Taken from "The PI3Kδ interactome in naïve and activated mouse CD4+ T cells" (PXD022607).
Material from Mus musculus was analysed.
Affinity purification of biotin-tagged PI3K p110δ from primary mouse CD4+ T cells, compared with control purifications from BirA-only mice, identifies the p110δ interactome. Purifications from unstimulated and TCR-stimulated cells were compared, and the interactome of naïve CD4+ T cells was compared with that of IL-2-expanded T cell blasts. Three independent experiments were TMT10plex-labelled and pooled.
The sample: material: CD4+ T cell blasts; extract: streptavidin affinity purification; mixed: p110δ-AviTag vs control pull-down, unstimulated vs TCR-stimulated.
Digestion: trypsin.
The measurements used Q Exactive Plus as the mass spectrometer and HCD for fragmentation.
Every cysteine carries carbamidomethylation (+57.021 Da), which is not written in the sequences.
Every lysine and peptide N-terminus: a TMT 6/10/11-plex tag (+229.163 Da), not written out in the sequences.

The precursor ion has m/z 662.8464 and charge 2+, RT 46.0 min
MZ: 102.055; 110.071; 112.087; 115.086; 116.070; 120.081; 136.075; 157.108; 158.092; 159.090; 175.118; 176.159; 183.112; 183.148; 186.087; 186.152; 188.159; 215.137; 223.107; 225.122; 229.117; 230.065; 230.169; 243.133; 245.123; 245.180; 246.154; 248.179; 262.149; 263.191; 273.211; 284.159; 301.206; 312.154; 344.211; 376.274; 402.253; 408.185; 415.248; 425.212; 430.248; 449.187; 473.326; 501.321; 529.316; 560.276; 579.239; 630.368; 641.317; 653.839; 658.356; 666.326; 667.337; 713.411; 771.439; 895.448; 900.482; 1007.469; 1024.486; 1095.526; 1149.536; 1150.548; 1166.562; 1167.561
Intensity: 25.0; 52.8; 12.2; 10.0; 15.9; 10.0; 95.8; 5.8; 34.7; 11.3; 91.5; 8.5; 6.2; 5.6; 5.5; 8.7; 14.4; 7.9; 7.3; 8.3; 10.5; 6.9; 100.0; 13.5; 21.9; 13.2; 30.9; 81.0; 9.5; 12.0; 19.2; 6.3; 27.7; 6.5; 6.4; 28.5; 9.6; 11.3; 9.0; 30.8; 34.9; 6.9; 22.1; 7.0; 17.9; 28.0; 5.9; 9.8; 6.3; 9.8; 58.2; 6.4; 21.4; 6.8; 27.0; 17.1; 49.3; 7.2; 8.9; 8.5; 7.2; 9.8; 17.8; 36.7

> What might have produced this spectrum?
AEVELEYSR (prob. 0.99)

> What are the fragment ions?
whole tag = 230.17; Imm-Y = 136.08; y1 = 175.12; b4 = 658.36; b6 = 900.48; b2 = 430.25; y1-NH3 = 158.09; y3 = 425.21; b1 = 301.21; b5 = 771.44; Imm-E = 102.06; y2-NH3 = 245.12; y5 = 667.34; a1 = 273.21; b3 = 529.32; y7 = 895.45; internal EL = 243.13; Imm-R-NH3 = 112.09; y3-NH3 = 408.19; internal EV = 229.12; precursor-H2O^2+ = 653.84; a2 = 402.25; y2 = 262.15; y8 = 1024.49; internal EL-H2O = 225.12; internal EL-CO = 215.14; y8-NH3 = 1007.47; a3 = 501.32; y1-H2O = 157.11

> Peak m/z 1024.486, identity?
The peak at m/z 1024.486 is the ion y8, which here means the last 8 residues (EVELEYSR), charge 1+.